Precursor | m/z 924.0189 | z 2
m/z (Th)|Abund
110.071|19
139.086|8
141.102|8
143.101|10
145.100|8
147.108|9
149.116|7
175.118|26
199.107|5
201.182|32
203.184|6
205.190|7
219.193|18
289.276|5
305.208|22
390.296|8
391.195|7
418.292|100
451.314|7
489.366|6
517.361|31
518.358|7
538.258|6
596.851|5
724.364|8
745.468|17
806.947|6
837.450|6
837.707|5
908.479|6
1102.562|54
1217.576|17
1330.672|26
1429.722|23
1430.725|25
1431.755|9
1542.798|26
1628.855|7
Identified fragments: 175.118 = y1, 391.195 = y3, 538.258 = y4, 724.364 = y6, 837.450 = y7, 908.479 = y8, 1102.562 = y10, 1217.576 = y11, 1330.672 = y12, 1429.722 = y13, 418.292 = b1, 517.361 = b2, 745.468 = b4, 596.851 = b9-H2O^2, 390.296 = a1, 489.366 = a2, 110.071 = immonium H, 1430.725 = y13 isotope
Proposed peptide: [+304.2054]-LVIDGHAISVFSER
Chance of being right: 99%
Calculated monoisotopic mass: 1846.0256 Da | Error: -1.2 ppm | Bond coverage: 10 of 13 | Precursor neutral mass: 1846.023 Da

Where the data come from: Digestion of the proteins employed trypsin. MS used: Q Exactive.